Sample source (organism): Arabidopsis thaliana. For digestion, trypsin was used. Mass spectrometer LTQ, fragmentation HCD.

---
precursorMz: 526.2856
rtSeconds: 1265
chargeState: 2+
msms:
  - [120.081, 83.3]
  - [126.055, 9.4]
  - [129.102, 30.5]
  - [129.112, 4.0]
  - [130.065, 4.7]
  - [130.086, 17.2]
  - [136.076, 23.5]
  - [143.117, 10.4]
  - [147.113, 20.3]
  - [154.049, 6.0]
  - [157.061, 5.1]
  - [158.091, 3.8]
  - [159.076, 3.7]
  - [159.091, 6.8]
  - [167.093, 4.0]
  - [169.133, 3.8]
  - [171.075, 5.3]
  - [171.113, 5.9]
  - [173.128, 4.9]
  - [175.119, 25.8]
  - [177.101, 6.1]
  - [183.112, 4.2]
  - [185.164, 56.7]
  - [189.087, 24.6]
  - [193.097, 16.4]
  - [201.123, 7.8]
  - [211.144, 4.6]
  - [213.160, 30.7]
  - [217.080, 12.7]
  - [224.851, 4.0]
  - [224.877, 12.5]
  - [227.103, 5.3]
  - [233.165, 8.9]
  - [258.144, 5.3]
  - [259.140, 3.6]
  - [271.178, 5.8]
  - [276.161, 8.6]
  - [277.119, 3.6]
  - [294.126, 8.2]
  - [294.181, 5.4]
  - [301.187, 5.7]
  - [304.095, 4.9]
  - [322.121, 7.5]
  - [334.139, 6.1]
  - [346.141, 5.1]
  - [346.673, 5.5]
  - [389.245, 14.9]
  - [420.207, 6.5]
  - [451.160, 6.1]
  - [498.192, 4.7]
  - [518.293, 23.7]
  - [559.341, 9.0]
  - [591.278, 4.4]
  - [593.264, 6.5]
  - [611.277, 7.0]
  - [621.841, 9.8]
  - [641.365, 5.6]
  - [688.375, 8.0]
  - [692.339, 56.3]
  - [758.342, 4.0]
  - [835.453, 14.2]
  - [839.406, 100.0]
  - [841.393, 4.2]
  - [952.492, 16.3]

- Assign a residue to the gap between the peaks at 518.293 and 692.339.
  gap=174.046; residue=cysteine (C) with propionamide; residue mass=174.046

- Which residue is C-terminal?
  Arginine, R.

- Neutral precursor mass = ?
  The expression (m/z − 1.00728) × 2 evaluates to 1050.557 Da.

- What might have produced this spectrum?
  VLFC(+71.04)EITR, probability 90%

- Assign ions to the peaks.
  {"y6": 839.406, "immonium F": 120.081, "a2": 185.164, "y5": 692.339, "b2": 213.160, "y1": 175.119, "y4": 518.293, "y7": 952.492, "FC(+71.04)-28 internal": 294.126, "FC(+71.04) internal": 322.121, "y6(2+)": 420.207, "y5(2+)": 346.673, "C(+71.04)E internal": 304.095, "y1-17": 158.091, "y2-17": 259.140}

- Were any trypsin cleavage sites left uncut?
  Zero.

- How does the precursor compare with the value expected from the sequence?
  From the calculated m/z, 526.2839, an error of +3.3 ppm follows.

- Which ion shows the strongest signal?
  That peak, m/z 839.406, is y6: the last 6 residues (FCEITR), charge 1+.

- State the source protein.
  NADH dehydrogenase [ubiquinone] iron-sulfur protein 2 (NAD7, P93306), residues 103 to 110 (other genes whose proteins hold it: 1).